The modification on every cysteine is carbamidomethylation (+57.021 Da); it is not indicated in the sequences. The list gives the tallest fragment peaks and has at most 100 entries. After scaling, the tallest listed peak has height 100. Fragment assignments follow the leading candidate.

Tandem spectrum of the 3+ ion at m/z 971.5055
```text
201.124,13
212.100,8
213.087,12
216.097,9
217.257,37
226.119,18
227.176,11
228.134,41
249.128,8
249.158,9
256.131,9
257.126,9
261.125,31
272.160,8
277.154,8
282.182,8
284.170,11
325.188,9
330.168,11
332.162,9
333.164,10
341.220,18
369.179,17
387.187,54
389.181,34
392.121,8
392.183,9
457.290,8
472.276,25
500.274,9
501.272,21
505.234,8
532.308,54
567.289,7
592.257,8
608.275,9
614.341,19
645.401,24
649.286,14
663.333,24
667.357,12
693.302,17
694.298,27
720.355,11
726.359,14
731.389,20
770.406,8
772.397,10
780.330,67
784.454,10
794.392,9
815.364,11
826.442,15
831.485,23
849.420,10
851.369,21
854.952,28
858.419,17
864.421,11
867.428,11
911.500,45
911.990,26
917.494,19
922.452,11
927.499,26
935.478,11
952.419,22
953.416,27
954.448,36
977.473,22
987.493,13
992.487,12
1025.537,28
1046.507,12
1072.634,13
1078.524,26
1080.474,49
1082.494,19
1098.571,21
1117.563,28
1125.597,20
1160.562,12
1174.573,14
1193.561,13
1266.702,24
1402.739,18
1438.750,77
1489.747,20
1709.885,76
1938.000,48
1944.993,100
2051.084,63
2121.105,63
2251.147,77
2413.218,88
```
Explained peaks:
2413.22	y23
1438.75	y14
2121.11	y21
532.31	y5
387.19	b4
911.50	y18^2
854.95	y17^2
1025.54	y20^2
472.28	a5
1266.70	y12
663.33	b6
645.40	y6
831.49	y8
1125.60	y22^2
369.18	b4-H2O
826.44	y16^2
1072.63	y10
500.27	b5
392.18	internal-DLY
272.16	b3
Top candidate: GITDLYEALDLGNVGDGHQLSVIGTQVK
Match confidence: 99%
Modifications: none
Chemical formula: C127H206N34O44
Calculated mass: 2911.4927 Da
Error: +0.7 ppm
Share of listed intensity explained: 30%
Backbone bonds with an ion: 15 of 27
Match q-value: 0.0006
Taxon: Danio rerio
Order taken from the database: G1-T3, L9-D10, N13-V14, G15-D16, G17-H18, Q19-L20, S21-V22, G24-K28

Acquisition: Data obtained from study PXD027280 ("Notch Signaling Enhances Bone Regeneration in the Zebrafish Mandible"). Organism of origin: Danio rerio. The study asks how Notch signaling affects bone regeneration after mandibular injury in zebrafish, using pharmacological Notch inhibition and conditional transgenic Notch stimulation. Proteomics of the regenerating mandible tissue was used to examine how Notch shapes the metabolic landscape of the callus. Recorded for this sample: material: regenerating mandible tissue. Digestion of the proteins employed trypsin. Spectrometer: Q Exactive HF. Where isotope peaks gave a fragment's charge, it was converted to its singly charged m/z.